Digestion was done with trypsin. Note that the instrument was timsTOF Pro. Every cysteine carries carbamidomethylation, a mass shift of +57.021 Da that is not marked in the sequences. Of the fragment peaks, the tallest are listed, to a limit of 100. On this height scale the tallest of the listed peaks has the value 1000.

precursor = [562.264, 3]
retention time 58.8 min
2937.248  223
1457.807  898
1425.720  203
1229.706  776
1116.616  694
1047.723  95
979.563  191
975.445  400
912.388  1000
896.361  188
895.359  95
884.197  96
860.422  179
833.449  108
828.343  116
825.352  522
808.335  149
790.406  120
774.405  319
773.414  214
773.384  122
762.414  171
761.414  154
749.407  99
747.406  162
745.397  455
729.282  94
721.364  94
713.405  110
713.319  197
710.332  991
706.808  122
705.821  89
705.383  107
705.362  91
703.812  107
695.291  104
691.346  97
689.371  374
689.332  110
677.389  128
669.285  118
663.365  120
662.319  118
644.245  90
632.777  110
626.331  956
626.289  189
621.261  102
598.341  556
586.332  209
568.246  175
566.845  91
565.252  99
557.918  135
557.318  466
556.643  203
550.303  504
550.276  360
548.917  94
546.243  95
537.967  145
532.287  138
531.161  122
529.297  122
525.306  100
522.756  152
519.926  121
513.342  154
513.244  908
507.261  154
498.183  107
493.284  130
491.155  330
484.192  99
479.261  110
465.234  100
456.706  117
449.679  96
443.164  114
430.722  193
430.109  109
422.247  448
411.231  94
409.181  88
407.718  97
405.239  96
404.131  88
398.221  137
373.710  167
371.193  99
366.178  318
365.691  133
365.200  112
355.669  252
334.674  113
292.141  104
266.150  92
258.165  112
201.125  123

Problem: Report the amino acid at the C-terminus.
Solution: K (lysine).

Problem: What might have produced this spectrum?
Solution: FLHDLFSDCQFQK
How sure: 99%

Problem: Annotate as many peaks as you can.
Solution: 355.669 [y5^2], 366.178 [int. LHD], 398.221 [b3], 422.247 [y3], 430.722 [b7^2], 456.706 [y7^2], 479.261 [int. LHDL], 491.155 [int. SDCQ], 513.244 [b4], 532.287 [y4-H2O], 550.303 [y4], 568.246 [b9^2], 626.331 [b5], 703.812 [y11-H2O^2], 705.821 [b11^2], 710.332 [y5], 773.384 [b6], 808.335 [y6-NH3], 825.352 [y6], 860.422 [b7], 895.359 [y7-NH3], 912.388 [y7], 975.445 [b8]

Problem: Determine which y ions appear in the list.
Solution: y3, y4, y5, y6 and y7.

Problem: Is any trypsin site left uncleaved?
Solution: Count: 0.